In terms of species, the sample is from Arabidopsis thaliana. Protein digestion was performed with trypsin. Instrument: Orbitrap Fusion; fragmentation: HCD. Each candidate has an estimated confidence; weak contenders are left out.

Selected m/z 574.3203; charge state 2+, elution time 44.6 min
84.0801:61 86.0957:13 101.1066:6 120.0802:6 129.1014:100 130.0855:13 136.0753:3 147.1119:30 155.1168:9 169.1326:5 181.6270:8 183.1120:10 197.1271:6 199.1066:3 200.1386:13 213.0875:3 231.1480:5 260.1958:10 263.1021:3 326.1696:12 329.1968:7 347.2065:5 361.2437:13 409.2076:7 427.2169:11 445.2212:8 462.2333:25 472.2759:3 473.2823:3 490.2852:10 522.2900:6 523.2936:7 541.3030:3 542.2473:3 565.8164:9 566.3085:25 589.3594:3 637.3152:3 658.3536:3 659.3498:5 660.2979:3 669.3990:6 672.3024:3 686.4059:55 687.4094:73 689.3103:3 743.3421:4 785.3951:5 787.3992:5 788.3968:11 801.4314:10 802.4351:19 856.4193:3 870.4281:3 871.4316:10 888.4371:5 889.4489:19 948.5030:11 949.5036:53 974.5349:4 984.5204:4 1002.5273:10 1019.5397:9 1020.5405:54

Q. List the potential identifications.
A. KAFDPVETIK
Confidence: high, 99%
Other candidates: none

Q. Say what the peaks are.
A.
84.0801  imm(K-NH3)
86.0957  imm(L/I)
101.1066  a1
120.0802  imm(F)
129.1014  y1-H2O
130.0855  y1-NH3
147.1119  y1
183.1120  b2-NH3
200.1386  b2
260.1958  y2
326.1696  int. PVE
329.1968  b3-H2O
347.2065  b3
361.2437  y3
427.2169  int. PVET
462.2333  b4
472.2759  y4-H2O
490.2852  y4
589.3594  y5
658.3536  b6
686.4059  y6
787.3992  b7
801.4314  y7
870.4281  b8-H2O
888.4371  b8
948.5030  y8
1019.5397  y9

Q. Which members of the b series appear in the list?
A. b2, b3, b4, b6, b7 and b8.